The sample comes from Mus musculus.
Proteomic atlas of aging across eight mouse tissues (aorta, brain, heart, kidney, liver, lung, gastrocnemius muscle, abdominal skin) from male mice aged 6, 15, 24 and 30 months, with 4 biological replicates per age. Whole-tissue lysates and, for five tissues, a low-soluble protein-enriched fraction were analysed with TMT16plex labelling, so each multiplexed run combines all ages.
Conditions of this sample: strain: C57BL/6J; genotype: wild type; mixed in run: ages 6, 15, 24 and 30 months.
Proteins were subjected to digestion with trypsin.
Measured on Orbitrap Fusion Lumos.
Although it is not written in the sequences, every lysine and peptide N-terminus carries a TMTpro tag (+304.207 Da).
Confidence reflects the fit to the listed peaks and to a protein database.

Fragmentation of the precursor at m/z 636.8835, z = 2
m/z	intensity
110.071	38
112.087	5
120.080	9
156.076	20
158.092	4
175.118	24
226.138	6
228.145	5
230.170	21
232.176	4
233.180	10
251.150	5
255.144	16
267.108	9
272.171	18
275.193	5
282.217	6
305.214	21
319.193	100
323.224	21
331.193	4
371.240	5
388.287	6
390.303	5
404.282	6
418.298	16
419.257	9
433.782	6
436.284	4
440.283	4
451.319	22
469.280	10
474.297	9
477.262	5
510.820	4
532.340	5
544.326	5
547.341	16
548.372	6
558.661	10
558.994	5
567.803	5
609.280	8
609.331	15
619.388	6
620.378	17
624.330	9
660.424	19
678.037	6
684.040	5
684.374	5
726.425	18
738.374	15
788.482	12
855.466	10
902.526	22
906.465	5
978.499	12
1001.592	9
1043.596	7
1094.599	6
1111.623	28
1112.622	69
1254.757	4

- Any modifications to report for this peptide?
  Nope.

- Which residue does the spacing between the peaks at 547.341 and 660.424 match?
  Peak-to-peak difference 113.083; matches leucine or isoleucine (L/I), residue mass 113.084.

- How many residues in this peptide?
  8 residues.

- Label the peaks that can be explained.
  175.12 → y1
272.17 → y2
371.24 → y3
726.43 → y6
855.47 → y7
418.30 → b1
547.34 → b2
660.42 → b3
788.48 → b4
902.53 → b5
1001.59 → b6
158.09 → y1-NH3
255.14 → y2-NH3
390.30 → a1
112.09 → imm. R-NH3
305.21 → intact tag

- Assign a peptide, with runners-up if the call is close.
  LELQNVPR
Probability: 0.99
Other candidates: n/a

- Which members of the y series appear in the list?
  y1, y2, y3, y6 and y7.

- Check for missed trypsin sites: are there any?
  None were missed.

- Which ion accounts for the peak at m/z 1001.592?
  The ion b6 accounts for m/z 1001.592: the first 6 residues (LELQNV), charge 1+.

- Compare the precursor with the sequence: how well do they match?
  The error is +0.2 ppm, given a calculated m/z of 636.8834.